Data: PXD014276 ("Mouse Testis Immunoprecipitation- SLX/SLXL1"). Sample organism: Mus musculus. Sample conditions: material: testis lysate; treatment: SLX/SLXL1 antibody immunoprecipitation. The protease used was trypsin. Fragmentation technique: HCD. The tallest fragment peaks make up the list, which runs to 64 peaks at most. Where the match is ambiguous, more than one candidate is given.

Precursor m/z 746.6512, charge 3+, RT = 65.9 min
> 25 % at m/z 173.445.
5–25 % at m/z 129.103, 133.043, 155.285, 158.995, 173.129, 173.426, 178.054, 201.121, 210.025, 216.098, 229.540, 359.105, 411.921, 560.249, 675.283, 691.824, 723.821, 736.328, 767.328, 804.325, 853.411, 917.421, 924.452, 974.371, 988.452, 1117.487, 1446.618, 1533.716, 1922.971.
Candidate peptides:
1) LSEC[Carbamidomethyl]SQSPTMEAIEDM[Oxidation]HEK [confident, 98%]
Modified residues: carbamidomethylation on C4 and oxidation on M16 | Molecular formula: C89H144N24O37S3 | Monoisotopic mass: 2236.9286 Da | Mass error: +1.4 ppm | Cleavages seen: 9 of 18 | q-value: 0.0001 | Stretches of unproven order: L1-S2, E3-Q6, P8-M10, M16-K19
Peaks accounted for:
560.25 y4+
675.28 y5+
804.33 y6+
917.42 y7+
988.45 y8+
1117.49 y9+
1446.62 y12+
723.82 y12++
767.33 y13++
201.12 b2+
129.10 y1-H2O+
853.41 y7-CH4SO+
924.45 y8-CH4SO+
691.82 y12-CH4SO++
173.13 a2+
133.04 imm(C(cam))